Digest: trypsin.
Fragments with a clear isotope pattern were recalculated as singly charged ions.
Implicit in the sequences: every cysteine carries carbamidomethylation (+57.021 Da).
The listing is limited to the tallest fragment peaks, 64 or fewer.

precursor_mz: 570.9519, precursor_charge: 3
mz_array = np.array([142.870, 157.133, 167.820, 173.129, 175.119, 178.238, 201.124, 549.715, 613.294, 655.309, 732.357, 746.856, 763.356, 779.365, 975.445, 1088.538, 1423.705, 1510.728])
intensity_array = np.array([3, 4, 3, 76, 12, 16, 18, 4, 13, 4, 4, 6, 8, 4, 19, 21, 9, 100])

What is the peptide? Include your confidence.
SISPTHLQDQNSIDR (confidence 0.99)

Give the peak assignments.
{"a2": 173.129, "y1": 175.119, "b2": 201.124, "y10²⁺": 613.294, "y11-NH3²⁺": 655.309, "y6": 732.357, "y13-H2O²⁺": 746.856, "y8": 975.445, "y9": 1088.538, "y12": 1423.705, "y13": 1510.728}

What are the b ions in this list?
b2.

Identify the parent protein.
Telomerase-binding protein EST1A isoform X1 (LOC113506987, A0A7E5WZL5, Trichoplusia ni), residues 168 to 182.

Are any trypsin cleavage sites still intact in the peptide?
It has none.